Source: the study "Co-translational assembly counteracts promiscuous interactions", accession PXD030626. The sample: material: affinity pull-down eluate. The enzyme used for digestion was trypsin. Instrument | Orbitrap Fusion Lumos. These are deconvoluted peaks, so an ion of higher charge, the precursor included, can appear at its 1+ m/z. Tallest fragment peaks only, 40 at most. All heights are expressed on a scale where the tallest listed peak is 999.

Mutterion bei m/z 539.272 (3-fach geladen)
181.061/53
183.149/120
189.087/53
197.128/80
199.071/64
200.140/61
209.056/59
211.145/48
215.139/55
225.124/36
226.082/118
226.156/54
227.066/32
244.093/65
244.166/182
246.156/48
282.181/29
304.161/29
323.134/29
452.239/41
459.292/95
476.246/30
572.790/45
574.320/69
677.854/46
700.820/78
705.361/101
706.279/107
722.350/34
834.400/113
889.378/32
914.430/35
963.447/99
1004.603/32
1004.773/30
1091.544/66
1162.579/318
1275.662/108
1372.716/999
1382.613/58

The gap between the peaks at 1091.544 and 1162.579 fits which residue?
Gap: 71.035 | Match: alanine (A) | Residue mass: 71.037

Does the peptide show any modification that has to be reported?
No reportable modification.

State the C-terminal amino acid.
K, lysine.

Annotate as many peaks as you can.
y2	244.166
y4	459.292
y5	574.320
y6	705.361
y7	834.400
y8	963.447
y9	1091.544
y10	1162.579
y11	1275.662
y12	1372.716
b2	244.093
y2-H2O	226.156
y10-H2O^2+	572.790
y12-H2O^2+	677.854
b2-H2O	226.082
b2-NH3	227.066
b3-H2O	323.134
PI-CO internal	183.149
AK internal	200.140
PI internal	211.145
PIA internal	282.181

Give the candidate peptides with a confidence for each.
#1 ENPIAKEEMDSKPK (99%)